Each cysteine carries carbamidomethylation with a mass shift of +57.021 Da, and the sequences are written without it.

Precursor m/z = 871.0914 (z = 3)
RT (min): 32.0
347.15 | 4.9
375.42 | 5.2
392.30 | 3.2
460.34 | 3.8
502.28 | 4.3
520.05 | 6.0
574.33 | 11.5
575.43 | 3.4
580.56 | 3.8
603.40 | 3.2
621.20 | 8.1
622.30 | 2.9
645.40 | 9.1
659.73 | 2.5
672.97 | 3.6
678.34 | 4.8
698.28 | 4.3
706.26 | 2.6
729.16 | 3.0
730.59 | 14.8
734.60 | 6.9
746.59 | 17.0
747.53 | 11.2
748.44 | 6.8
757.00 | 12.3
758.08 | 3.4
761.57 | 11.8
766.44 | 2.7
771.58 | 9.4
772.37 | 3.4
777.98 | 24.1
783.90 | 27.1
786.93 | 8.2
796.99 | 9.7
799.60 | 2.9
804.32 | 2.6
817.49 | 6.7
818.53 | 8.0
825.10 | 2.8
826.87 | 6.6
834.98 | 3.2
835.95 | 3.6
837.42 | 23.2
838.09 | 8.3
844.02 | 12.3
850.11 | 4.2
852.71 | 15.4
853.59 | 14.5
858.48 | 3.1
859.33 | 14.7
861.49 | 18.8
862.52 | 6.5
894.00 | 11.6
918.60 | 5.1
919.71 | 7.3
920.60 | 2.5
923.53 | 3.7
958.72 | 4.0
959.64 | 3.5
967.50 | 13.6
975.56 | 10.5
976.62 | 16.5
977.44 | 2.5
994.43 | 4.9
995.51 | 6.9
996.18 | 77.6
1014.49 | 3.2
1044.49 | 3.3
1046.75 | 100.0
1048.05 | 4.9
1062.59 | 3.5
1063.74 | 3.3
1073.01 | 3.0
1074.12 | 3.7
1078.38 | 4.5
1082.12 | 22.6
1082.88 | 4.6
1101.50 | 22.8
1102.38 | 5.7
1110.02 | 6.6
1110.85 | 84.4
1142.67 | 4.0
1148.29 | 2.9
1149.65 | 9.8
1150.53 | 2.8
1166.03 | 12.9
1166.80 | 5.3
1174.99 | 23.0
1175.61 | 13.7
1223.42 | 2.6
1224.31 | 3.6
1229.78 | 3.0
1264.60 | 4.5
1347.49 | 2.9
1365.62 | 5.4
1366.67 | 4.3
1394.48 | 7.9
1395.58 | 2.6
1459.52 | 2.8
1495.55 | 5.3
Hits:
- DFEGATGM[+15.9949]ITIDANGDATKNEAIIK (prob. 0.99)
Modified residues: oxidation on M8 | Formula: C110H179N29O42S | Calculated monoisotopic mass: 2610.2483 Da | Backbone bonds with an ion: 11 of 24 | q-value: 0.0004
Assignments:
621.20 b6
622.30 b6 M+1
645.40 y18^3
672.97 y13^2
678.34 b7
730.59 y14^2
746.59 b15-H2O^2
777.98 y15-H2O^2 or y23-H2O^3
783.90 y23^3
786.93 y15^2
837.42 y16^2
894.00 y17^2
967.50 y18^2
996.18 y19^2
1046.75 y20^2
1082.12 y21^2
1110.85 y22^2
1166.03 y23-H2O^2
1174.99 y23^2

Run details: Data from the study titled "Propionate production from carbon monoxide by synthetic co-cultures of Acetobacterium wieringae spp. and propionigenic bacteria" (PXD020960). The study covers Acetobacterium wieringae and Anaerotignum neopropionicum DSM 3847. Sample details: strain: Acetobacterium wieringae strain JM + Anaerotignum neopropionicum DSM 3847; material: cell pellet; treatment: carbon monoxide with 20 mM acetate; medium: basal medium with 1 mM formate, 0.1 g/L yeast extract, 20 mM acetate, CO/N2/CO2 (50:30:20) headspace; time: day 15; extract: SDS lysate, in-gel trypsin digest; fraction: gel slice 2. Digestion protease: trypsin. Data were collected with CID fragmentation on LTQ Orbitrap. Expect fragment mass errors of up to 0.5 m/z.